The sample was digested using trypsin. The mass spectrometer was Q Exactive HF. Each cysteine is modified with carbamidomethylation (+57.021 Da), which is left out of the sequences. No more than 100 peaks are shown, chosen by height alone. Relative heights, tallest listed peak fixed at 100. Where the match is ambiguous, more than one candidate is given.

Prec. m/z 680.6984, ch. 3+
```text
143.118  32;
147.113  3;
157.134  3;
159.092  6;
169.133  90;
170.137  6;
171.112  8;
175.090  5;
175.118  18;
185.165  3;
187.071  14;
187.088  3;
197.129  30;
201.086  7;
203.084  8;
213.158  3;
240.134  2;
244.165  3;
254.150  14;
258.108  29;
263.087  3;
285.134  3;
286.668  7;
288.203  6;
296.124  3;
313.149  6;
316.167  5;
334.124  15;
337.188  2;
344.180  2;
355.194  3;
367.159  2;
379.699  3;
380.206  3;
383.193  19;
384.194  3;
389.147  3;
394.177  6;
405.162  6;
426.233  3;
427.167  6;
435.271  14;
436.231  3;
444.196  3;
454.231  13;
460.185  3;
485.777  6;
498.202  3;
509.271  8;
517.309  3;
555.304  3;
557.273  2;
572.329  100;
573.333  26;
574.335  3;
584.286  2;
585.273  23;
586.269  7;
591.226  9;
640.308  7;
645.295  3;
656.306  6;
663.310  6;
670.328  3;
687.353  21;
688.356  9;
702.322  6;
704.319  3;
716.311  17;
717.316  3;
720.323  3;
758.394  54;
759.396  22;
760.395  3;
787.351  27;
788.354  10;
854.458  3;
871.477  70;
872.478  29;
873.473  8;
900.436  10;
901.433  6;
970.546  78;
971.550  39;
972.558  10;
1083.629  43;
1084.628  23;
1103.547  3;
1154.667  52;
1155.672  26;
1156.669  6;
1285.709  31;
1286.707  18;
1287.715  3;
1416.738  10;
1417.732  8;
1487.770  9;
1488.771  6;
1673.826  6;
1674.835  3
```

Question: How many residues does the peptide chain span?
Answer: 19 amino acid residues.

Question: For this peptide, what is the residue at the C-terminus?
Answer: R = arginine.

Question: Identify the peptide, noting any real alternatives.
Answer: AVPVGEAMMAIVLADHFLR - 0.99

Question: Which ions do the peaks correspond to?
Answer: a2+ at 143.118, int. VP-CO at 169.133, int. VP-CO 13C at 170.137, b2+ at 171.112, int. AM-CO at 175.090, y1+ at 175.118, int. IV-CO at 185.165, int. GE at 187.071, int. VP at 197.129, int. EA at 201.086, int. AM at 203.084, int. IV at 213.158, int. PVG at 254.150, int. GEA at 258.108, int. MM at 263.087, int. HF at 285.134, y4++ at 286.668, y2+ at 288.203, int. MAI at 316.167, int. AMM at 334.124, y5++ at 344.180, y6++ at 379.699, int. PVGE at 383.193, int. PVGE 13C at 384.194, int. GEAM at 389.147, int. AMMA at 405.162, y3+ at 435.271, int. PVGEA at 454.231, y8++ at 485.777, y4-NH3+ at 555.304, y4+ at 572.329, y4+ 13C at 573.333, y4+ 13C2 at 574.335, int. PVGEAM at 585.273, y5-NH3+ at 670.328, y5+ at 687.353, y5+ 13C at 688.356, y6+ at 758.394, y6+ 13C at 759.396, y6+ 13C2 at 760.395, y7-NH3+ at 854.458, y7+ at 871.477, y7+ 13C at 872.478, y8+ at 970.546, y8+ 13C at 971.550, y8+ 13C2 at 972.558, y9+ at 1083.629, y9+ 13C at 1084.628, y10+ at 1154.667, y10+ 13C at 1155.672, y10+ 13C2 at 1156.669, y11+ at 1285.709, y11+ 13C at 1286.707, y11+ 13C2 at 1287.715, y12+ at 1416.738, y12+ 13C at 1417.732, y13+ at 1487.770, y13+ 13C at 1488.771

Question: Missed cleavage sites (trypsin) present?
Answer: No site was missed.

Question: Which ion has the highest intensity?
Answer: The signal at m/z 572.329 is annotated y4+: the last 4 residues (HFLR), charge 1+.